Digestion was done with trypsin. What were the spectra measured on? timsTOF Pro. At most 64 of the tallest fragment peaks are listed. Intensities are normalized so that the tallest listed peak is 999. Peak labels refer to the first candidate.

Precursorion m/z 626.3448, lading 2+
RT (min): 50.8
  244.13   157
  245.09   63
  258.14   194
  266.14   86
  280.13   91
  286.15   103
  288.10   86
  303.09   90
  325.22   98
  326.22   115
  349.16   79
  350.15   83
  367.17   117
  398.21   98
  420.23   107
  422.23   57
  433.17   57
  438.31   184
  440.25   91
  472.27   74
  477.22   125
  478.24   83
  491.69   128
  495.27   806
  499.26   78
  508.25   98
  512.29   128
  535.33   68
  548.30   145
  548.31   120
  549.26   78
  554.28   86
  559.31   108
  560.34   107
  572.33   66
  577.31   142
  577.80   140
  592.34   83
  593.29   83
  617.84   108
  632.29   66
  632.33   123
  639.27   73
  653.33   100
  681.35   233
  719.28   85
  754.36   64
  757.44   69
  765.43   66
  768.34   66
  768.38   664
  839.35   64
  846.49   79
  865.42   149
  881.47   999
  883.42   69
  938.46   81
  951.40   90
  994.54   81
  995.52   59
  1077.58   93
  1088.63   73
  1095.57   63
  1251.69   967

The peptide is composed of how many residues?
It contains 11 residues.

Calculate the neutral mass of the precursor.
Using (m/z − 1.00728) × 2, the mass is 1250.675 Da.

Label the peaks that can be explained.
[(244.13, "y2-NH3"), (258.14, "b3"), (349.16, "int PHN"), (398.21, "y3"), (478.24, "y4-NH3"), (495.27, "y4"), (548.30, "y9++"), (617.84, "prec-NH3++"), (681.35, "y5"), (768.38, "y6"), (881.47, "y7"), (994.54, "y8"), (1077.58, "y9-H2O")]

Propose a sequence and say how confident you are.
VGTILSWPHNK [near certain, 99%]

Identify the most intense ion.
The peak at m/z 881.47 is y7: the last 7 residues (LSWPHNK), charge 1+.

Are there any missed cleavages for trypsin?
Count: 0.

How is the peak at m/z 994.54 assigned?
Ion y8 is the peak at m/z 994.54: the last 8 residues (ILSWPHNK), charge 1+.